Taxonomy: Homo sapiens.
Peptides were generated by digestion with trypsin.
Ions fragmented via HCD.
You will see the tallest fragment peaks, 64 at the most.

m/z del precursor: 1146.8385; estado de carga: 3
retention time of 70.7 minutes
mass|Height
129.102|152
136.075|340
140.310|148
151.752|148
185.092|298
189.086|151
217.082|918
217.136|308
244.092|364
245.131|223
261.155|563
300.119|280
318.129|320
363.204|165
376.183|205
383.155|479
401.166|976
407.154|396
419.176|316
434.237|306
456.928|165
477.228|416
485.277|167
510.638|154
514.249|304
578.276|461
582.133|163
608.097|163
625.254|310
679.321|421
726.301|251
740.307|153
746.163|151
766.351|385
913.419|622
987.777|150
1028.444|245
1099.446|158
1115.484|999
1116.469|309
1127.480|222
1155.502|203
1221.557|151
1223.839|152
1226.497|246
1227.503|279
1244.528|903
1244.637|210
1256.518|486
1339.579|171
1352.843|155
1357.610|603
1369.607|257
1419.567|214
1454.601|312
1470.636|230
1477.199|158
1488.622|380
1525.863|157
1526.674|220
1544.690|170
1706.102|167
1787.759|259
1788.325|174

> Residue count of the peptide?
Peptide length = 31 residues.

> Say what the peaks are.
261.155 is y2 +NK, 376.183 is y3 +D, 477.228 is y4 +T, 578.276 is y5 +T, 679.321 is y6 +T, 766.351 is y7 +S, 913.419 is y8 +F, 1028.444 is y9 +D, 1115.484 is y10 +S, 1244.528 is y11 +E, 1357.610 is y12 +L, 217.082 is b2 +SE, 318.129 is b3 +T, 419.176 is b4 +T, 1544.690 is b15, 1787.759 is b17 +NE, 129.102 is y1-H2O, 1226.497 is y11-H2O, 1227.503 is y11-NH3, 1339.579 is y12-H2O, 1470.636 is y13-H2O, 300.119 is b3-H2O, 401.166 is b4-H2O, 514.249 is b5-H2O, 1526.674 is b15-H2O, 189.086 is a2, 217.136 is internal ML-CO, 244.092 is internal NE, 245.131 is internal ML, 407.154 is internal NEY, 136.075 is imm Y

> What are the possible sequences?
1. SETTITSEGDHVTSVNEYMLESDFSTTTDNK, probability 99%